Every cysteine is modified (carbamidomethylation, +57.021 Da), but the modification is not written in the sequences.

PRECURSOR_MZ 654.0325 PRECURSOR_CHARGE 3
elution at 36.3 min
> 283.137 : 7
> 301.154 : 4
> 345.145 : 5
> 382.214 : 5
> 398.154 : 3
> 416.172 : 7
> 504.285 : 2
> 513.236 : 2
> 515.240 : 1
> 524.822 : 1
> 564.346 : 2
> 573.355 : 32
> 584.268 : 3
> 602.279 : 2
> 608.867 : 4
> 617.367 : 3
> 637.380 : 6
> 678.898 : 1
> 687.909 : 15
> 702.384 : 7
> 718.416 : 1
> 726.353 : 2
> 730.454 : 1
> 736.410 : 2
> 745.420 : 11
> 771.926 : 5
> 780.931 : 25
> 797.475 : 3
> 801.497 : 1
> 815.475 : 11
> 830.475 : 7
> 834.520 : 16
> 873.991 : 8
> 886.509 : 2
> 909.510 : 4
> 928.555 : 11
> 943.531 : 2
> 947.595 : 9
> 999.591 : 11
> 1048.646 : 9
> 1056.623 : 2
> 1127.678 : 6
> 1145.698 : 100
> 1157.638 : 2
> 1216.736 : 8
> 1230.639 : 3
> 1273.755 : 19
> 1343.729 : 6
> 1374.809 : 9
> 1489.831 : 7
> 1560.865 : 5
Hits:
1. AAASVADTGAPTIFDKIIAK (99%)
Modifications: none; Precursor mass error: +4.1 ppm; Bond coverage: 12 of 19; Measured neutral mass: 1959.076 Da; Residues the ladder does not order: F14-K20
Labelled peaks:
b4-H2O	283.137
b4	301.154
b5-H2O	382.214
IFDK internal	504.285
y9++	524.822
y10-H2O++	564.346
y10++	573.355
y11++	608.867
y12++	637.380
y13-H2O++	678.898
y13++	687.909
PTIFDK internal	702.384
b9-H2O	726.353
y14-H2O++	736.410
y14++	745.420
y15-H2O++	771.926
y15++	780.931
y16++	830.475
y7	834.520
y17++	873.991
y18++	909.510
y8	947.595
y9	1048.646
y10-H2O	1127.678
y10	1145.698
y11	1216.736
y12	1273.755
y13	1374.809
y14	1489.831
y15	1560.865

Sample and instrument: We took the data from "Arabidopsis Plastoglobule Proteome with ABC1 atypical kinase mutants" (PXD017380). Sampled organism(s): Arabidopsis thaliana. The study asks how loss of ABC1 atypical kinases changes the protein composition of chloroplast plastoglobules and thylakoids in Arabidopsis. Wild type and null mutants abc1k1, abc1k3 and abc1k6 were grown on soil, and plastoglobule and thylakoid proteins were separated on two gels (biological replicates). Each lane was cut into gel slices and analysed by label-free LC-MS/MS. The sample: strain: Col-0; time: 2.5 weeks growth; medium: soil, 16 hour photoperiod. The protease here was trypsin. The peptides were measured on Q Exactive.